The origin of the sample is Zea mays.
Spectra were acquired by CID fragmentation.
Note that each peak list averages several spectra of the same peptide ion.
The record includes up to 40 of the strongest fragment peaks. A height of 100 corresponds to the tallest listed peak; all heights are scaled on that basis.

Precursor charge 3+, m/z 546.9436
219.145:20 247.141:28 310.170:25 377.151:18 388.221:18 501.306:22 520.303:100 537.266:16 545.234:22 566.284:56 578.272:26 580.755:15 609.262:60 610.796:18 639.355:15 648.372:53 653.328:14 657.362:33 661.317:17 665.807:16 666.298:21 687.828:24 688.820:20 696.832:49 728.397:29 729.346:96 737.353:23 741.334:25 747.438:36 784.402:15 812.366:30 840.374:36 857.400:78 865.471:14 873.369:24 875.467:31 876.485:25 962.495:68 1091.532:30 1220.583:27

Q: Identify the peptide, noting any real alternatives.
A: FVATEESFAHPIYK
Confidence in the match: 0.99

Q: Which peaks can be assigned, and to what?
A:
a2 219.145
b2 247.141
y2 310.170
y4 520.303
y9-H2O++ 537.266
y10++ 610.796
y5 657.362
y11++ 661.317
y12-H2O++ 687.828
y12++ 696.832
y6 728.397
y13-H2O++ 737.353
y7 875.467
y7 isotope 876.485
y8 962.495
y9 1091.532
y10 1220.583

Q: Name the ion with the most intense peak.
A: You are looking at y4 at m/z 520.303, which corresponds to the last 4 residues (PIYK), charge 1+.

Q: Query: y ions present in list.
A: y2, y4, y5, y6, y7, y8, y9, y10, y11 and y12.

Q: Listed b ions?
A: b2.

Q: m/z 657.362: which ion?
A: What appears at m/z 657.362 is y5, namely the last 5 residues (HPIYK), charge 1+.